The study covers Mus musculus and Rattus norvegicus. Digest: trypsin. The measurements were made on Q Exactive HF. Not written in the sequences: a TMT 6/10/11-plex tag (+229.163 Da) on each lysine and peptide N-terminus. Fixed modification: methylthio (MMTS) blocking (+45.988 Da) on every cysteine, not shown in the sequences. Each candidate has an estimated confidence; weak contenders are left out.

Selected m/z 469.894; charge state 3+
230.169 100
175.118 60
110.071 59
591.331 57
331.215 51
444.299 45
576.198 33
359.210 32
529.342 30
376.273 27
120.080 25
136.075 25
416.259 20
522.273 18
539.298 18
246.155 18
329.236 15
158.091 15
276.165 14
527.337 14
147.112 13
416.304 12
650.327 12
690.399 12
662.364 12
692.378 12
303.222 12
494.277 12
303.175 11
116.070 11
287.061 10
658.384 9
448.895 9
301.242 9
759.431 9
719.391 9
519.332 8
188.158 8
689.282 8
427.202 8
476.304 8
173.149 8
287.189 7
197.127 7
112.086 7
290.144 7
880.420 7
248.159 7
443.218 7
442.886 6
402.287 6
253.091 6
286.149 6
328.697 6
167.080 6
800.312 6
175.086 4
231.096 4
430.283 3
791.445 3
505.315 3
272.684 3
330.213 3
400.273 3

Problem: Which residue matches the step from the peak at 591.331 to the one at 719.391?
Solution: The residue matching the gap of 128.060 is glutamine (Q), residue mass 128.059.

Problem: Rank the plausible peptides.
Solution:
* TIM(ox)QLCHDR, 99%

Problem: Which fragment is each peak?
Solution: H immonium at 110.071, R-NH3 immonium at 112.086, y1-NH3+ at 158.091, y1+ at 175.118, tag ion at 230.169, y2+ at 290.144, a1+ at 303.222, b1+ at 331.215, a2+ at 416.304, y3+ at 427.202, b2+ at 444.299, b3-CH4SO+ at 527.337, y4+ at 576.198, b3+ at 591.331, y5+ at 689.282, b4+ at 719.391, y6-NH3+ at 800.312